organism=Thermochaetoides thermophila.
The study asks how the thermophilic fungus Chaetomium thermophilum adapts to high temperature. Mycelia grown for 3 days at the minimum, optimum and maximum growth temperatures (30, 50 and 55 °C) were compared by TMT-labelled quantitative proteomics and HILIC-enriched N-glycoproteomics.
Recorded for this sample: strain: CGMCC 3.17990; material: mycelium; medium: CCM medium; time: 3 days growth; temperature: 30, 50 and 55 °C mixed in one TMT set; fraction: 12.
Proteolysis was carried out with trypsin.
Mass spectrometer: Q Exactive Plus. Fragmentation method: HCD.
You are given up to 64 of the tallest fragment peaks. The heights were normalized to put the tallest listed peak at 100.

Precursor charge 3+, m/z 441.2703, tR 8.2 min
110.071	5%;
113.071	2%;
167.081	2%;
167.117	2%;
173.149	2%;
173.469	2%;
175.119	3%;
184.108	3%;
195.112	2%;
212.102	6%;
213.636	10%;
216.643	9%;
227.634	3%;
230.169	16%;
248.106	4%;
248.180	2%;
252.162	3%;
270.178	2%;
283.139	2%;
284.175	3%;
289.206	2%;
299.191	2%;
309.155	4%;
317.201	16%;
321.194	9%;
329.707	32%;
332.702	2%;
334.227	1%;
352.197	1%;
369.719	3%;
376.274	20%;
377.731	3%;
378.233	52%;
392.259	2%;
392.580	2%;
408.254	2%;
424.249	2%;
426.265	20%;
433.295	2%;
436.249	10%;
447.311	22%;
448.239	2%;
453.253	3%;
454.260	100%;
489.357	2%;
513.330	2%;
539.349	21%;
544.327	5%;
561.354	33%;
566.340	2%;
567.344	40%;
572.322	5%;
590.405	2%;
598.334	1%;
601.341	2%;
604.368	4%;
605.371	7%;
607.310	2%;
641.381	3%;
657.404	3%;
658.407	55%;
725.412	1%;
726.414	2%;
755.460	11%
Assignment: [TMT6plex]-SHIPPNAK[TMT6plex] 99%
Modifications: a TMT 6/10/11-plex tag on the N-terminus and a TMT 6/10/11-plex tag on K8; Chemical formula: C54[13C]8H102N14[15N]2O15; Theoretical neutral mass: 1320.7920 Da; Intensity explained: 84%; Cleavages seen: 7 of 7; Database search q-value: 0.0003; Protein match: Protein transport protein SEC31 (CTHT_0002660, G0RZE3); Residues: 1128-1135; Taxon: Chaetomium thermophilum; Precursor neutral mass: 1320.789 Da; Residues whose order the peaks leave open: none
Matched peaks: 110.071 -> immonium H, 167.117 -> internal PP-CO, 184.108 -> internal PN-CO, 195.112 -> internal PP, 212.102 -> internal PN, 227.634 -> b2²⁺, 230.169 -> intact tag, 283.139 -> internal PNA, 284.175 -> b3²⁺, 289.206 -> a1, 309.155 -> internal PPN, 317.201 -> b1, 321.194 -> y4-NH3²⁺, 329.707 -> y4²⁺, 332.702 -> b4²⁺, 369.719 -> y5-NH3²⁺, 376.274 -> y1, 378.233 -> y5²⁺, 426.265 -> a2, 436.249 -> b2-H2O, 447.311 -> y2, 454.260 -> b2, 539.349 -> a3, 544.327 -> y3-NH3, 561.354 -> y3, 567.344 -> b3, 641.381 -> y4-NH3, 658.407 -> y4, 755.460 -> y5